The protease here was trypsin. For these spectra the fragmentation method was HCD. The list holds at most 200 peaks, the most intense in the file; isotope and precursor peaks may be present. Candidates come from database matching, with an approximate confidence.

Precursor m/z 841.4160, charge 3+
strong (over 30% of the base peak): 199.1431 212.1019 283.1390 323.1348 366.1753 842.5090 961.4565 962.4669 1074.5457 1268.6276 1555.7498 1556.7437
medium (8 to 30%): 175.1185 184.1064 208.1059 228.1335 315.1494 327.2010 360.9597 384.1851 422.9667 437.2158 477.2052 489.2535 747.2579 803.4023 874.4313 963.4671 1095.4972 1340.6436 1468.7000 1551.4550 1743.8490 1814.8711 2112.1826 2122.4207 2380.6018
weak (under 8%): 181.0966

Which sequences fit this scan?
- VVQPNATAWSEAGHISAWQQWR (99%)

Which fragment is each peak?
[(175.1185, "y1"), (184.1064, "internal-PN-CO"), (199.1431, "b2"), (212.1019, "internal-PN"), (228.1335, "internal-VQ"), (283.1390, "internal-PNA"), (327.2010, "b3"), (384.1851, "internal-PNAT"), (489.2535, "y3"), (803.4023, "y5"), (874.4313, "y6"), (961.4565, "y7"), (962.4669, "y7 iso1"), (963.4671, "y7 iso2"), (1074.5457, "y8"), (1268.6276, "y10"), (1468.7000, "y12"), (1555.7498, "y13"), (1556.7437, "y13 iso1")]

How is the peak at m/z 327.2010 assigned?
Peak m/z 327.2010 -> b3: the first 3 residues (VVQ), charge 1+.

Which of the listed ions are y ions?
y1, y3, y5, y6, y7, y8, y10, y12 and y13.

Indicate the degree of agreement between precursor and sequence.
From the calculated m/z, 841.4156, an error of +0.4 ppm follows.